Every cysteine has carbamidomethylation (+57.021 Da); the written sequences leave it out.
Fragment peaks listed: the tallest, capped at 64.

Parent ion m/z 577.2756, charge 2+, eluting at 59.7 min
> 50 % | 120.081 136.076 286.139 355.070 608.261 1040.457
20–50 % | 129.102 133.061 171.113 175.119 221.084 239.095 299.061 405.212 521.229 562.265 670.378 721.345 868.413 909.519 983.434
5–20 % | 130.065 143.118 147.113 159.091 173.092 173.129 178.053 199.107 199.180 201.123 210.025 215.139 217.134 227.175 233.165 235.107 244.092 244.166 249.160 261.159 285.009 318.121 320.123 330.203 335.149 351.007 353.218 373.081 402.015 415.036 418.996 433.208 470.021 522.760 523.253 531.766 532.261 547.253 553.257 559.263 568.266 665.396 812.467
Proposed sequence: IGDFLSWCR
Conf.: 0.99
Other contenders: none close
Calculated monoisotopic mass: 1152.5386 Da | From protein: ADP-ribosyl cyclase/cyclic ADP-ribose hydrolase (BST1, A0ABI7YJ19) | Observed mass: 1152.537 Da | Order taken from the database: none
Fragment matches: 120.081 imm(F) | 143.118 a2 | 159.091 imm(W) | 171.113 b2 | 173.129 LS-28 internal | 175.119 y1 | 201.123 LS internal | 233.165 FL-28 internal | 261.159 FL internal | 286.139 b3 | 318.121 y2-17 | 320.123 GDF internal | 335.149 y2 | 405.212 a4 | 433.208 b4 | 521.229 y3 | 568.266 parent-18^2 | 608.261 y4 | 721.345 y5 | 868.413 y6 | 983.434 y7 | 1040.457 y8

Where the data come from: The sample under study is from Felis catus. Sample conditions: strain: domestic short hair; material: kidney; health: AA amyloidosis with renal failure; setting: animal shelter. Proteins were digested with trypsin. The spectra come from Q Exactive, and fragmentation was by HCD.